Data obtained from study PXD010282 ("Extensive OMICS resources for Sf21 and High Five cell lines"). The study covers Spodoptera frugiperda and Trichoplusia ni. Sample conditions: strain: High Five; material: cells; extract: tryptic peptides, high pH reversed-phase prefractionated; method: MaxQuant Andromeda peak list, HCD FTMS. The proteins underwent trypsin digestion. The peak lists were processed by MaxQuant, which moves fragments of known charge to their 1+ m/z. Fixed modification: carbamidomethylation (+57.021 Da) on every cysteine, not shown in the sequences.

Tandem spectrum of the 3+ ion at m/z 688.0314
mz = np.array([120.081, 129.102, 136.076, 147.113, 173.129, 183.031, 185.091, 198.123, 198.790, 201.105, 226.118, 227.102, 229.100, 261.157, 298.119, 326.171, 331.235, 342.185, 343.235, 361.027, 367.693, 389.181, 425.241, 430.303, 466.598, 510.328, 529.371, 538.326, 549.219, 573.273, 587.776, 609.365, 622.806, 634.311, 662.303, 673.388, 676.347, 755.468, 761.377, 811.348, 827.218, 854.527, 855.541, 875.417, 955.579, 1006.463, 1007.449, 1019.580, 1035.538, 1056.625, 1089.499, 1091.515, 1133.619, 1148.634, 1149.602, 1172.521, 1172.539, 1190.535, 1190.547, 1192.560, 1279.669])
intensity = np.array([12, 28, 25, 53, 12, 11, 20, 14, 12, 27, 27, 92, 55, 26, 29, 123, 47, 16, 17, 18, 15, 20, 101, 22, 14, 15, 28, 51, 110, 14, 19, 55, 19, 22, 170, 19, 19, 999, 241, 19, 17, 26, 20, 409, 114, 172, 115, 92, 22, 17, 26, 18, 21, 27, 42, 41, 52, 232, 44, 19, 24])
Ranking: {"(pyro)-QWGGHLVNMTTVPEVVLAK": "confident"}
Modified residues: cyclisation to pyroglutamate on the N-terminus | Molecular formula: C94H148N24O26S | Calculated mass: 2061.0717 Da | Bonds covered: 13 of 18 | Observed mass: 2061.072 Da
Peak identities: 129.102: y1-H2O, 147.113: y1, 227.102: PE internal, 298.119: b2, 326.171: VPE internal, 331.235: y3, 425.241: VPEV internal, 430.303: y4, 529.371: y5, 538.326: PEVVL internal, 549.219: b5, 609.365: PEVVLA internal, 634.311: a6, 662.303: b6, 755.468: y7, 761.377: b7, 854.527: y8, 875.417: b8, 955.579: y9, 1006.463: b9, 1056.625: y10, 1089.499: b10-H2O, 1190.547: b11-H2O